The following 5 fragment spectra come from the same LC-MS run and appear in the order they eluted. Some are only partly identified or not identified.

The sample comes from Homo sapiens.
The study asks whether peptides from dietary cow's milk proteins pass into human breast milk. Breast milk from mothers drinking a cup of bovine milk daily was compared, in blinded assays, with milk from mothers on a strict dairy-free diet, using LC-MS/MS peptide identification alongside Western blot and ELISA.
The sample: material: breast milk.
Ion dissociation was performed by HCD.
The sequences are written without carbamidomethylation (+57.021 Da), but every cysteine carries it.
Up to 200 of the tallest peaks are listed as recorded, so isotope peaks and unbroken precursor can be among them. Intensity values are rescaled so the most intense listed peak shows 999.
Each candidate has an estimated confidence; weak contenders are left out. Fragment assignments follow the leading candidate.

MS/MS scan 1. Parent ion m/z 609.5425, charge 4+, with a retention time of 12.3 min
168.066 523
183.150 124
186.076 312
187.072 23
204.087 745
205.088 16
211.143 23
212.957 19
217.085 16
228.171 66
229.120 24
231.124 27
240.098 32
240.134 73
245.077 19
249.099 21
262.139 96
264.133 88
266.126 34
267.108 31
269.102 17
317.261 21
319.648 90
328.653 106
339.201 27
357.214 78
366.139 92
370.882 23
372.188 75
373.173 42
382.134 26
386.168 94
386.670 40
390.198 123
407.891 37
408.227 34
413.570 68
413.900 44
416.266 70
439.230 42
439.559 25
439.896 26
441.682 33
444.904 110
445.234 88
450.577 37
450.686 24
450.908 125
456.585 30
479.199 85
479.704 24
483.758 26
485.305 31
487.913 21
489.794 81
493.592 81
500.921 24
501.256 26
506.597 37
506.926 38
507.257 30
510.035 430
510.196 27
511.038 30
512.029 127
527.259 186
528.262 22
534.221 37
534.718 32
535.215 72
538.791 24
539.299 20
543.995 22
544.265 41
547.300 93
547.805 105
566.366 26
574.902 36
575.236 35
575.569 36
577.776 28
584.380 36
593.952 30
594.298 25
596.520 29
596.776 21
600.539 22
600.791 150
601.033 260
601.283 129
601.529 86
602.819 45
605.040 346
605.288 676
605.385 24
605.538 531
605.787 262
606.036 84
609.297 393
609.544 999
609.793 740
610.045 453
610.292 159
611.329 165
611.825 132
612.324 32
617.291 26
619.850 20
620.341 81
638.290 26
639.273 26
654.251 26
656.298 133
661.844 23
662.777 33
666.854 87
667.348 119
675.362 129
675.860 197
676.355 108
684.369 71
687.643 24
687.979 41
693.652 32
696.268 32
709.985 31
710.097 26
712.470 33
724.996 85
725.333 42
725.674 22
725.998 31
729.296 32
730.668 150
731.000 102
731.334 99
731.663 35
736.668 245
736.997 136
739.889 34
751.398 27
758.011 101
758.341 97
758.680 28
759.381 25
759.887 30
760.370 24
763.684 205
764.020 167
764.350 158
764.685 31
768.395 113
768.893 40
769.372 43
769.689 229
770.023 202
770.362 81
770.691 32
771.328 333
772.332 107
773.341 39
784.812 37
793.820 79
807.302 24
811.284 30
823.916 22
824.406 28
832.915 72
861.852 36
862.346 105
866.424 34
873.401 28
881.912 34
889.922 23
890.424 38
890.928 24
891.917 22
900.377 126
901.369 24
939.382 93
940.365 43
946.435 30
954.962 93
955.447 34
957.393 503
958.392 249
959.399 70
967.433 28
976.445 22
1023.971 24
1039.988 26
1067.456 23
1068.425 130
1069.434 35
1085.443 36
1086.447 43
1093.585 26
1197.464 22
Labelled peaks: [(262.14, "y2 +DK"), (390.20, "y3 +Q"), (527.26, "y4 +H"), (264.13, "y4++"), (656.30, "y5 +E"), (328.65, "y5++"), (771.33, "y6 +D"), (386.17, "y6++"), (900.38, "y7 +E"), (450.69, "y7++"), (957.39, "y8 +G"), (479.20, "y8++"), (1085.44, "y9 +Q"), (729.30, "y12++ +DQQ[+0.9840]"), (793.82, "y13++ +E"), (862.35, "y14++ +H"), (1039.99, "y17++ +KVK"), (693.65, "y17+++"), (736.67, "y18+++ +E"), (769.69, "y19+++ +V"), (228.17, "b2 +KV"), (357.21, "b3 +E"), (485.31, "b4 +K"), (584.38, "b5 +V"), (712.47, "b6 +K"), (489.79, "b8++ +HE"), (1093.59, "b9 +D"), (547.30, "b9++"), (611.33, "b10++ +Q"), (407.89, "b10+++"), (675.86, "b11++ +Q[+0.9840]"), (450.91, "b11+++"), (739.89, "b12++ +Q"), (493.59, "b12+++"), (768.40, "b13++ +G"), (832.92, "b14++ +E"), (890.42, "b15++ +D"), (593.95, "b15+++"), (954.96, "b16++ +E"), (763.68, "b19+++ +HQD"), (372.19, "y3-H2O"), (373.17, "y3-NH3"), (638.29, "y5-H2O"), (639.27, "y5-NH3"), (319.65, "y5-H2O++"), (441.68, "y7-H2O++"), (939.38, "y8-H2O"), (940.37, "y8-NH3"), (1067.46, "y9-H2O"), (1068.43, "y9-NH3"), (534.22, "y9-H2O++"), (1197.46, "y10-NH3"), (662.78, "y11-H2O++"), (784.81, "y13-H2O++"), (211.14, "b2-NH3"), (339.20, "b3-H2O"), (566.37, "b5-H2O"), (416.27, "b7-H2O++"), (538.79, "b9-NH3++"), (602.82, "b10-NH3++"), (666.85, "b11-H2O++"), (667.35, "b11-NH3++"), (759.38, "b13-H2O++"), (759.89, "b13-NH3++"), (823.92, "b14-H2O++"), (824.41, "b14-NH3++"), (881.91, "b15-NH3++"), (946.44, "b16-NH3++"), (605.04, "precursor-H2O++++"), (605.29, "precursor-NH3++++"), (609.54, "precursor++++"), (187.07, "int GE"), (229.12, "int VE"), (245.08, "int ED"), (249.10, "int HE-H2O"), (266.13, "int HQ"), (267.11, "int HE"), (382.13, "int HED"), (510.20, "int HEDQ"), (386.67, "y6++ 13C"), (408.23, "b10+++ 13C"), (479.70, "y8++ 13C"), (528.26, "y4 13C"), (534.72, "y9-H2O++ 13C"), (547.81, "b9++ 13C"), (605.54, "precursor-NH3++++ 13C"), (605.79, "precursor-NH3++++ 13C2"), (606.04, "precursor-NH3++++ 13C3"), (609.79, "precursor++++ 13C"), (610.05, "precursor++++ 13C2"), (610.29, "precursor++++ 13C3"), (611.83, "b10++ 13C"), (612.32, "b10++ 13C2"), (737.00, "y18+++ 13C"), (764.02, "b19+++ 13C"), (764.35, "b19+++ 13C2"), (764.69, "b19+++ 13C3"), (768.89, "b13++ 13C"), (770.02, "y19+++ 13C"), (770.36, "y19+++ 13C2"), (770.69, "y19+++ 13C3"), (772.33, "y6 13C"), (773.34, "y6 13C2"), (890.93, "b15++ 13C"), (958.39, "y8 13C"), (959.40, "y8 13C2"), (1069.43, "y9-NH3 13C"), (1086.45, "y9 13C")]
Call: KVEKVKHEDQQ[+0.9840]QGEDEHQDK
Match confidence: 0.45
Runners-up: KVEKVKHEDQQQ[+0.9840]GEDEHQDK (confidence 0.40); KVEKVKHEDQ[+0.9840]QQGEDEHQDK (confidence 0.10)
Positional isomers that this scan does not fully resolve.
Protein match: Beta-casein (CSN2, P05814)

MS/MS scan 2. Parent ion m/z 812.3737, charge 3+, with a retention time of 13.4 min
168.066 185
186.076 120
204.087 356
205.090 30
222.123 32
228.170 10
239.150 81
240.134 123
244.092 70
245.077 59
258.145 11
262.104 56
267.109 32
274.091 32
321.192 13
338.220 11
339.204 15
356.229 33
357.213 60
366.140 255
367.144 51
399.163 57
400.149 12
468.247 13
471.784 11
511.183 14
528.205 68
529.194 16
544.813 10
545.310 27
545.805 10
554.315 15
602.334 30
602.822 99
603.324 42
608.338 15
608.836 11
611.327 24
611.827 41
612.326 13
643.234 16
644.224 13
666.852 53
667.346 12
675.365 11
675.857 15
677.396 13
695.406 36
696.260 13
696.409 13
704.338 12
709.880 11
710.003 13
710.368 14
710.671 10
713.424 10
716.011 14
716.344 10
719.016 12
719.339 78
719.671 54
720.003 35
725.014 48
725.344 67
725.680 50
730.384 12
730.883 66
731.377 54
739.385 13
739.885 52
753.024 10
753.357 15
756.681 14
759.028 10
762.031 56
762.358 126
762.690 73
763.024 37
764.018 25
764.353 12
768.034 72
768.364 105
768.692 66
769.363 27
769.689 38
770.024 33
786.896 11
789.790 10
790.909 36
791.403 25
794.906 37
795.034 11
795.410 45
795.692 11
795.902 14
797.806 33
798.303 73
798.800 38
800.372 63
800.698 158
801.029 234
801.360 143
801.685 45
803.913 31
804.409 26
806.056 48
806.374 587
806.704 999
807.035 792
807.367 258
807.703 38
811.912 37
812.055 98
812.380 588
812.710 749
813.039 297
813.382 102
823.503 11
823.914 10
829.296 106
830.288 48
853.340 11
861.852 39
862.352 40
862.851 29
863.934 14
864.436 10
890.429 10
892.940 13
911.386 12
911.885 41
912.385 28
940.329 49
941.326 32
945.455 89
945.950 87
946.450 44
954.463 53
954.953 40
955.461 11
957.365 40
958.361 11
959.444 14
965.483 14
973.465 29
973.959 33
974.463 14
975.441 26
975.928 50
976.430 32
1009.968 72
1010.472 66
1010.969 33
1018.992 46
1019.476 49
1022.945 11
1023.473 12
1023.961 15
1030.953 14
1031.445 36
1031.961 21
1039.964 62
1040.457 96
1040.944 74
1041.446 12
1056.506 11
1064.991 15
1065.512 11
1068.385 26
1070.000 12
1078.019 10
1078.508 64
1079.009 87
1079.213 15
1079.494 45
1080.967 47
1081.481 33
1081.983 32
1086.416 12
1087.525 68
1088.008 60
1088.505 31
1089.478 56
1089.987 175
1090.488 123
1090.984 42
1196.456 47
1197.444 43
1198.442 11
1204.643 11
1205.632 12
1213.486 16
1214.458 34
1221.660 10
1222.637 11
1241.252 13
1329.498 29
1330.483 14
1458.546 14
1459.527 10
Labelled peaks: [(262.10, "y2 +QD"), (399.16, "y3 +H"), (528.21, "y4 +E"), (643.23, "y5 +D"), (829.30, "y7 +GE"), (957.37, "y8 +Q"), (1214.46, "y10 +Q[+0.9840]Q"), (1329.50, "y11 +D"), (1458.55, "y12 +E"), (798.30, "y13++ +H"), (911.89, "y15++ +VK"), (975.93, "y16++ +K"), (1040.46, "y17++ +E"), (1089.99, "y18++ +V"), (769.69, "y19+++ +K"), (356.23, "b3 +QKV"), (1221.66, "b10"), (611.33, "b10++"), (675.86, "b11++ +Q[+0.9840]"), (739.89, "b12++ +Q"), (803.91, "b13++ +Q"), (954.46, "b16++ +GED"), (1018.99, "b17++ +E"), (1087.53, "b18++ +H"), (244.09, "y2-H2O"), (245.08, "y2-NH3"), (511.18, "y4-NH3"), (940.33, "y8-NH3"), (1068.39, "y9-NH3"), (1196.46, "y10-H2O"), (1197.44, "y10-NH3"), (789.79, "y13-NH3++"), (853.34, "y14-H2O++"), (1031.45, "y17-H2O++"), (1080.97, "y18-H2O++"), (239.15, "b2-H2O"), (240.13, "b2-NH3"), (338.22, "b3-H2O"), (339.20, "b3-NH3"), (468.25, "b4-NH3"), (695.41, "b6-NH3"), (823.50, "b7-NH3"), (544.81, "b9-H2O++"), (545.31, "b9-NH3++"), (1204.64, "b10-NH3"), (602.33, "b10-H2O++"), (602.82, "b10-NH3++"), (666.85, "b11-H2O++"), (667.35, "b11-NH3++"), (730.88, "b12-H2O++"), (794.91, "b13-H2O++"), (795.41, "b13-NH3++"), (823.91, "b14-NH3++"), (945.46, "b16-H2O++"), (1009.97, "b17-H2O++"), (1078.51, "b18-H2O++"), (806.37, "precursor-H2O+++"), (806.70, "precursor-NH3+++"), (812.38, "precursor+++"), (228.17, "int KV"), (258.15, "int EK"), (267.11, "int HE"), (357.21, "int KVE"), (603.32, "b10-NH3++ 13C"), (696.41, "b6-NH3 13C"), (770.02, "y19+++ 13C"), (798.80, "y13++ 13C"), (804.41, "b13++ 13C"), (807.04, "precursor-NH3+++ 13C"), (807.37, "precursor-NH3+++ 13C2"), (807.70, "precursor-NH3+++ 13C3"), (812.71, "precursor+++ 13C"), (813.04, "precursor+++ 13C2"), (912.39, "y15++ 13C"), (941.33, "y8-NH3 13C"), (945.95, "b16-H2O++ 13C"), (946.45, "b16-H2O++ 13C2"), (958.36, "y8 13C"), (976.43, "y16++ 13C"), (1010.47, "b17-H2O++ 13C"), (1010.97, "b17-H2O++ 13C2"), (1079.01, "b18-H2O++ 13C"), (1090.49, "y18++ 13C"), (1090.98, "y18++ 13C2"), (1198.44, "y10-NH3 13C")]
Call: QKVEKVKHEDQ[+0.9840]QQGEDEHQD
Match confidence: 0.70
Runners-up: Q[+0.9840]KVEKVKHEDQQQGEDEHQD (confidence 0.15); QKVEKVKHEDQQ[+0.9840]QGEDEHQD (confidence 0.10)
Positional isomers that this scan does not fully resolve.
Protein match: Beta-casein (CSN2, P05814)

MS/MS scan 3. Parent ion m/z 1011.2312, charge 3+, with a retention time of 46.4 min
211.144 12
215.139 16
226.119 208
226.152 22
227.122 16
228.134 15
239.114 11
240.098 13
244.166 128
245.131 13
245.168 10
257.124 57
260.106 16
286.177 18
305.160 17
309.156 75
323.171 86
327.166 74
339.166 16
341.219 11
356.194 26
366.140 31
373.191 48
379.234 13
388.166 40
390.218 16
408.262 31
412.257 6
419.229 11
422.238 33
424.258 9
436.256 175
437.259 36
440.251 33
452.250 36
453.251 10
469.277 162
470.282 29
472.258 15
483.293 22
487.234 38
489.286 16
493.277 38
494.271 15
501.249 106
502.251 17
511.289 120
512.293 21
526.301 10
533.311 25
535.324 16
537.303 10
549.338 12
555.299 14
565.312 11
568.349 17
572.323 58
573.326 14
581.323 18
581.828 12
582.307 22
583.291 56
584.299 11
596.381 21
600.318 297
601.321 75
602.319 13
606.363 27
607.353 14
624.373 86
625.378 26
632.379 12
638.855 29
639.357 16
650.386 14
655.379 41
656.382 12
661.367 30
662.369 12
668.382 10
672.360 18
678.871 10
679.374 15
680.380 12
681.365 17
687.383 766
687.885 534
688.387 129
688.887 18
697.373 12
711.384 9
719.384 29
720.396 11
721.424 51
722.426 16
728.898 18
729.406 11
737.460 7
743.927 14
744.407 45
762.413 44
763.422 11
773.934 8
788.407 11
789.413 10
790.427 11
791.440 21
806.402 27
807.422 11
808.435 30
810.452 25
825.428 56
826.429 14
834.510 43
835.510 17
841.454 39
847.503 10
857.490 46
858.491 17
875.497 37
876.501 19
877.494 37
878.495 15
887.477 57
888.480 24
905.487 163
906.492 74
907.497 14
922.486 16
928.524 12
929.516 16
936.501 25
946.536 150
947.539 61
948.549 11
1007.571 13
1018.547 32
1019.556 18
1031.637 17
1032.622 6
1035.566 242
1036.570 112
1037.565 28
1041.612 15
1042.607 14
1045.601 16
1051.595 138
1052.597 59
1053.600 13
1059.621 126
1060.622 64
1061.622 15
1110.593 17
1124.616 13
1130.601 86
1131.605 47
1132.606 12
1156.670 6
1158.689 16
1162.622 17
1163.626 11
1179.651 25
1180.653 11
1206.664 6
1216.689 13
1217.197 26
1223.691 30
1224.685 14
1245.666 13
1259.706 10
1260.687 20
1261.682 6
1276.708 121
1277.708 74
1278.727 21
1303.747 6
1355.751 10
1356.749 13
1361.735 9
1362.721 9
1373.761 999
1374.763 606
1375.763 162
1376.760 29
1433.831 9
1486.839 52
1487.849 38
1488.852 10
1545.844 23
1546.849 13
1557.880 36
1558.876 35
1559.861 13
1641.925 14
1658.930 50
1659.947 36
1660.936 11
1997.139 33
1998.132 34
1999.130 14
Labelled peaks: [(244.17, "y2 +PK"), (469.28, "y4 +PQ"), (568.35, "y5 +V"), (655.38, "y6 +S"), (841.45, "y7 +W"), (1051.60, "y9 +PL"), (526.30, "y9++"), (1179.65, "y10 +Q"), (1276.71, "y11 +P"), (638.86, "y11++"), (1373.76, "y12 +P"), (687.38, "y12++"), (1486.84, "y13 +L"), (743.93, "y13++"), (1557.88, "y14 +A"), (1997.14, "y18"), (1216.69, "y22++"), (245.13, "b2 +LM"), (373.19, "b3 +Q"), (501.25, "b4 +Q"), (600.32, "b5 +V"), (697.37, "b6 +P"), (825.43, "b7 +Q"), (922.49, "b8 +P"), (1035.57, "b9 +I"), (1260.69, "b11 +PQ"), (1361.74, "b12 +T"), (1545.84, "b14 +LA"), (1658.93, "b15 +L"), (452.25, "y4-NH3"), (1162.62, "y10-NH3"), (581.32, "y10-H2O++"), (1355.75, "y12-H2O"), (678.87, "y12-NH3++"), (582.31, "b5-H2O"), (583.29, "b5-NH3"), (807.42, "b7-H2O"), (1018.55, "b9-NH3"), (572.32, "a5"), (1007.57, "a9"), (211.14, "int PI"), (215.14, "int TL"), (226.12, "int PQ"), (228.13, "int QV"), (257.12, "int QQ"), (260.11, "int MQ"), (286.18, "int TLA"), (309.16, "int PQT-H2O"), (323.17, "int PQP"), (327.17, "int PQT"), (356.19, "int QQV"), (379.23, "int ALPP"), (388.17, "int MQQ"), (422.24, "int VPQP"), (436.26, "int PQPI"), (440.25, "int IPQT"), (487.23, "int MQQV"), (511.29, "int PQTLA"), (533.31, "int PQPIP"), (537.30, "int PIPQT"), (624.37, "int PQTLAL"), (650.39, "int PIPQTL"), (661.37, "int PQPIPQ"), (680.38, "int PLWSVP"), (719.38, "int PPQPLW"), (227.12, "int PQ 13C"), (245.17, "y2 13C"), (437.26, "int PQPI 13C"), (453.25, "y4-NH3 13C"), (470.28, "y4 13C"), (502.25, "b4 13C"), (512.29, "int PQTLA 13C"), (573.33, "a5 13C"), (581.83, "y10-H2O++ 13C"), (584.30, "b5-NH3 13C"), (601.32, "b5 13C"), (602.32, "b5 13C2"), (625.38, "int PQTLAL 13C"), (639.36, "y11++ 13C"), (656.38, "y6 13C"), (662.37, "int PQPIPQ 13C"), (679.37, "y12-NH3++ 13C"), (687.89, "y12++ 13C"), (688.39, "y12++ 13C2"), (688.89, "y12++ 13C3"), (826.43, "b7 13C"), (1019.56, "b9-NH3 13C"), (1036.57, "b9 13C"), (1037.57, "b9 13C2"), (1052.60, "y9 13C"), (1053.60, "y9 13C2"), (1163.63, "y10-NH3 13C"), (1180.65, "y10 13C"), (1217.20, "y22++ 13C"), (1261.68, "b11 13C"), (1277.71, "y11 13C"), (1356.75, "y12-H2O 13C"), (1374.76, "y12 13C"), (1375.76, "y12 13C2"), (1376.76, "y12 13C3"), (1487.85, "y13 13C"), (1488.85, "y13 13C2"), (1546.85, "b14 13C"), (1558.88, "y14 13C"), (1659.95, "b15 13C"), (1660.94, "b15 13C2"), (1998.13, "y18 13C"), (1999.13, "y18 13C2")]
Call: LMQQVPQPIPQTLALPPQPLWSVPQPK
Match confidence: 0.99
Modifications: none; Error: -0.4 ppm; Backbone bonds with an ion: 21 of 26; Protein match: Beta-casein (CSN2, P05814)

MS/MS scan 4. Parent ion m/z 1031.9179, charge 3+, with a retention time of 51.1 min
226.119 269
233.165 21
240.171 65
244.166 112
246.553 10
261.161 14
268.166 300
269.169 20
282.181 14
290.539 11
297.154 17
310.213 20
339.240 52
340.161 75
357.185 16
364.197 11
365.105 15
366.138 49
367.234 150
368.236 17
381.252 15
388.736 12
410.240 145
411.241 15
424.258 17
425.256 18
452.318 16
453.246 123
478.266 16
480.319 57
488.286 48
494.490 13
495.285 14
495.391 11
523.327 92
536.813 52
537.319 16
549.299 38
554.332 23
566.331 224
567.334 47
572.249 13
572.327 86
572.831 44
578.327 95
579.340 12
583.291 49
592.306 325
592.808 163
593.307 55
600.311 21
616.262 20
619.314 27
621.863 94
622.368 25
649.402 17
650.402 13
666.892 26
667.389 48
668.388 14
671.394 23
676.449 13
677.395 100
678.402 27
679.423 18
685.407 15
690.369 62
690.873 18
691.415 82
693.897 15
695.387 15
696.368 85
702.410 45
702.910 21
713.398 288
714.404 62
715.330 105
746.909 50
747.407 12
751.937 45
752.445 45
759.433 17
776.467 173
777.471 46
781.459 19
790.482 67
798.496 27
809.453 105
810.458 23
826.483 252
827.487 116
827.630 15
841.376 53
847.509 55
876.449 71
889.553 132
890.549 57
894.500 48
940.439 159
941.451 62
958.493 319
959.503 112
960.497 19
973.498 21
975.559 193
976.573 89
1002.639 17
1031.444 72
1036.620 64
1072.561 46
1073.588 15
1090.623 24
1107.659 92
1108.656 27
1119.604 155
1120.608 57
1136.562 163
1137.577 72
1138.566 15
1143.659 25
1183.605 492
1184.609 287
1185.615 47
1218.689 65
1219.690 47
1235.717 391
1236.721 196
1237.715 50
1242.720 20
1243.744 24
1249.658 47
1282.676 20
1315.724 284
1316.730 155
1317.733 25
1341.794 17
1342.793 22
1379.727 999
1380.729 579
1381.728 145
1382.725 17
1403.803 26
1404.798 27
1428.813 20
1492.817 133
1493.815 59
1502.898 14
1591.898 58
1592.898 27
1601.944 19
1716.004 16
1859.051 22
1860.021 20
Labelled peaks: [(244.17, "y2 +PK"), (619.31, "y5 +M[+15.9949]EV"), (958.49, "y8 +PEI"), (1183.61, "y10 +PQ"), (592.31, "y10++"), (1282.68, "y11 +V"), (1379.73, "y12 +P"), (690.37, "y12++"), (1492.82, "y13 +L"), (746.91, "y13++"), (1859.05, "y17"), (261.16, "b2 +FL"), (600.31, "b5 +PQN"), (713.40, "b6 +I"), (826.48, "b7 +L"), (1036.62, "b9 +PL"), (1107.66, "b10 +A"), (1235.72, "b11 +Q"), (1403.80, "b13 +PA"), (1601.94, "b15 +VV"), (894.50, "y8-CH4SO"), (1119.60, "y10-CH4SO"), (1315.72, "y12-CH4SO"), (1428.81, "y13-CH4SO"), (583.29, "b5-NH3"), (695.39, "b6-H2O"), (696.37, "b6-NH3"), (809.45, "b7-NH3"), (1090.62, "b10-NH3"), (1218.69, "b11-NH3"), (233.17, "a2"), (685.41, "a6"), (226.12, "int PQ"), (268.17, "int PAV"), (282.18, "int PLA"), (297.15, "int AQP"), (310.21, "int VLP"), (340.16, "int PQN"), (367.23, "int PAVV"), (410.24, "int PLAQ"), (453.25, "int LPQN"), (480.32, "int PAVVL"), (566.33, "int PQNIL"), (578.33, "int PLAQPA"), (616.26, "int PEIM[+15.9949]E"), (715.33, "int PEIM[+15.9949]EV"), (269.17, "int PAV 13C"), (368.24, "int PAVV 13C"), (411.24, "int PLAQ 13C"), (567.33, "int PQNIL 13C"), (592.81, "y10++ 13C"), (593.31, "y10++ 13C2"), (690.87, "y12++ 13C"), (714.40, "b6 13C"), (747.41, "y13++ 13C"), (810.46, "b7-NH3 13C"), (827.49, "b7 13C"), (959.50, "y8 13C"), (1108.66, "b10 13C"), (1120.61, "y10-CH4SO 13C"), (1184.61, "y10 13C"), (1185.62, "y10 13C2"), (1219.69, "b11-NH3 13C"), (1236.72, "b11 13C"), (1237.72, "b11 13C2"), (1316.73, "y12-CH4SO 13C"), (1317.73, "y12-CH4SO 13C2"), (1380.73, "y12 13C"), (1381.73, "y12 13C2"), (1382.73, "y12 13C3"), (1404.80, "b13 13C"), (1493.82, "y13 13C")]
Call: FLPQNILPLAQPAVVLPVPQPEIM[+15.9949]EVPK
Match confidence: 0.99
Modifications: oxidation on M24; Error: -0.9 ppm; Backbone bonds with an ion: 15 of 27; Protein match: Beta-casein (CSN2, P05814)

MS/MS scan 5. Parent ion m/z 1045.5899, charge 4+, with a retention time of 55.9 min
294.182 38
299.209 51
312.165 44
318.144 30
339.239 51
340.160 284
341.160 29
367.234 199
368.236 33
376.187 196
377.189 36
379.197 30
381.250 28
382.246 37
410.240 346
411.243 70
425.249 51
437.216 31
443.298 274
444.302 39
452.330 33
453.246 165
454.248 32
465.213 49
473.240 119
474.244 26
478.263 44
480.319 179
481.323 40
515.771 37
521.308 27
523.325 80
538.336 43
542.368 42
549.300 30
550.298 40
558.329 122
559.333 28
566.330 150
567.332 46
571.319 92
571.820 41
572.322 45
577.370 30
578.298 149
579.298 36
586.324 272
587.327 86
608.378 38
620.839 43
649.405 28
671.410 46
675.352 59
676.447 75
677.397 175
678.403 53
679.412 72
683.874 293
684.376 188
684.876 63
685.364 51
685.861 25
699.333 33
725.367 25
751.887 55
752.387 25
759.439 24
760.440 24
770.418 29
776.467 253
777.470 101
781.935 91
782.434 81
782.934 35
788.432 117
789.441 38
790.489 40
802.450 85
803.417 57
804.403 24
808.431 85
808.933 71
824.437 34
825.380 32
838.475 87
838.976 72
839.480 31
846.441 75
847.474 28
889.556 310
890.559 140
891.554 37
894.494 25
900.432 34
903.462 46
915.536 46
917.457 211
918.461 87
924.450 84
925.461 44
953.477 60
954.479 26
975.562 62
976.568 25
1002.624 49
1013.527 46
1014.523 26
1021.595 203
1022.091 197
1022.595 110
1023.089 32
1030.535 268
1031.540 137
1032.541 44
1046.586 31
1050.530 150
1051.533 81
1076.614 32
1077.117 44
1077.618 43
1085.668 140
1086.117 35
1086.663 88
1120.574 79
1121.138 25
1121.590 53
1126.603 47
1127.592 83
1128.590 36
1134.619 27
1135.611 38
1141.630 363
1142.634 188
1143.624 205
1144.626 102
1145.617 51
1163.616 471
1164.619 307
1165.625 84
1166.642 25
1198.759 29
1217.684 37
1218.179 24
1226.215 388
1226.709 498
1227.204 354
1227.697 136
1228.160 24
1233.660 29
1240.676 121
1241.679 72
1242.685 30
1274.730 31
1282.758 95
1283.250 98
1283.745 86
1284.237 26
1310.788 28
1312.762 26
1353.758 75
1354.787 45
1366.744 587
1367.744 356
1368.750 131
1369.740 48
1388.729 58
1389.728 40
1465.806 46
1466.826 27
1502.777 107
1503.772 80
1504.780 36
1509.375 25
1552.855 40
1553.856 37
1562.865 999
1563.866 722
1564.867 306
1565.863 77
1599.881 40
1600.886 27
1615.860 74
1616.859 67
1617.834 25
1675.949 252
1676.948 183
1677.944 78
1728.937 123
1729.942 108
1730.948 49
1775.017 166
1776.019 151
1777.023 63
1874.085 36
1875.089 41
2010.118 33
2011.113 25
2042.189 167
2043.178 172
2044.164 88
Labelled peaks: [(443.30, "y4"), (542.37, "y5 +V"), (671.41, "y6 +E"), (802.45, "y7 +M"), (915.54, "y8 +I"), (1141.63, "y10 +PE"), (571.32, "y10++"), (1366.74, "y12 +PQ"), (683.87, "y12++"), (1465.81, "y13 +V"), (1562.87, "y14 +P"), (781.94, "y14++"), (1675.95, "y15 +L"), (838.48, "y15++"), (1775.02, "y16 +V"), (1874.09, "y17 +V"), (2042.19, "y19 +PA"), (1021.60, "y19++"), (1121.14, "y21++ +AQ"), (1226.22, "y23++ +PL"), (1282.76, "y24++ +L"), (376.19, "b3 +FVE"), (473.24, "b4 +P"), (586.32, "b5 +I"), (846.44, "b7 +PY"), (903.46, "b8 +G"), (1050.53, "b9 +F"), (1163.62, "b10 +L"), (1388.73, "b12 +PQ"), (1502.78, "b13 +N"), (1615.86, "b14 +I"), (1728.94, "b15 +L"), (2010.12, "b18 +PLA"), (1076.61, "y20-H2O++"), (1217.68, "y23-NH3++"), (558.33, "a5"), (294.18, "int PVP"), (318.14, "int PYG"), (340.16, "int PQN"), (367.23, "int PAVV"), (410.24, "int PLAQ"), (453.25, "int LPQN"), (465.21, "int PYGF"), (480.32, "int PAVVL"), (566.33, "int PQNIL"), (577.37, "int PAVVLP"), (578.30, "int PYGFL"), (675.35, "int PIPYGF"), (341.16, "int PQN 13C"), (368.24, "int PAVV 13C"), (377.19, "b3 13C"), (411.24, "int PLAQ 13C"), (444.30, "y4 13C"), (454.25, "int LPQN 13C"), (474.24, "b4 13C"), (481.32, "int PAVVL 13C"), (559.33, "a5 13C"), (567.33, "int PQNIL 13C"), (571.82, "y10++ 13C"), (572.32, "y10++ 13C2"), (579.30, "int PYGFL 13C"), (587.33, "b5 13C"), (684.38, "y12++ 13C"), (684.88, "y12++ 13C2"), (782.43, "y14++ 13C"), (782.93, "y14++ 13C2"), (838.98, "y15++ 13C"), (839.48, "y15++ 13C2"), (1022.09, "y19++ 13C"), (1022.60, "y19++ 13C2"), (1023.09, "y19++ 13C3"), (1051.53, "b9 13C"), (1077.12, "y20-H2O++ 13C"), (1077.62, "y20-H2O++ 13C2"), (1142.63, "y10 13C"), (1164.62, "b10 13C"), (1165.63, "b10 13C2"), (1218.18, "y23-NH3++ 13C"), (1226.71, "y23++ 13C"), (1227.20, "y23++ 13C2"), (1227.70, "y23++ 13C3"), (1283.25, "y24++ 13C"), (1283.75, "y24++ 13C2"), (1284.24, "y24++ 13C3"), (1367.74, "y12 13C"), (1368.75, "y12 13C2"), (1389.73, "b12 13C"), (1503.77, "b13 13C"), (1504.78, "b13 13C2"), (1563.87, "y14 13C"), (1564.87, "y14 13C2"), (1565.86, "y14 13C3"), (1616.86, "b14 13C"), (1676.95, "y15 13C"), (1677.94, "y15 13C2"), (1729.94, "b15 13C"), (1730.95, "b15 13C2"), (1776.02, "y16 13C"), (1777.02, "y16 13C2"), (1875.09, "y17 13C"), (2011.11, "b18 13C"), (2043.18, "y19 13C")]
Call: FVEPIPYGFLPQNILPLAQPAVVLPVPQPEIMEVPKAK
Match confidence: 0.99
Modifications: none; Error: +1.1 ppm; Backbone bonds with an ion: 26 of 37; Protein match: Beta-casein (CSN2, P05814)